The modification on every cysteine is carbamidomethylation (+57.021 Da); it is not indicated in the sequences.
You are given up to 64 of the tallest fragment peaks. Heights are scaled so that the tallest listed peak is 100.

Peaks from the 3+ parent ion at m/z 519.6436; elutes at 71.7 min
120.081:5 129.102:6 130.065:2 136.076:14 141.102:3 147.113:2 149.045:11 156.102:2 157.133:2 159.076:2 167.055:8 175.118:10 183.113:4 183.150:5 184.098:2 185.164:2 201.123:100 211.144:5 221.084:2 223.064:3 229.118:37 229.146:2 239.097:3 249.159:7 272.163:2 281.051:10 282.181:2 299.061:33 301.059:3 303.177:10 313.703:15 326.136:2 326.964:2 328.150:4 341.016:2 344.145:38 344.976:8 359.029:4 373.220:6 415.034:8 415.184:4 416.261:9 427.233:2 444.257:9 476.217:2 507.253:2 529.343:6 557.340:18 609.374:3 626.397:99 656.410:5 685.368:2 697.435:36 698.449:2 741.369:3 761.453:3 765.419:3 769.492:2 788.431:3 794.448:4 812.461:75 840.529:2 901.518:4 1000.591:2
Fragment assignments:
* 136.076 = Imm-Y
* 175.118 = y1
* 373.220 = y3
* 427.233 = y4-NH3
* 444.257 = y4
* 507.253 = b4
* 557.340 = y5
* 656.410 = y6
* 769.492 = y7
* 788.431 = b7
* 840.529 = y8
* 901.518 = b8
* 1000.591 = b9
Ranked matches: {"SKQYPLALVLAPTR": "90%"}
Chemical formula: C72H121N19O19
Theoretical neutral mass: 1555.9086 Da
Share of listed intensity explained: 12%
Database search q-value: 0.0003
Precursor neutral mass: 1555.909 Da

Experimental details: Proteins were digested with trypsin. Instrument: Q Exactive HF.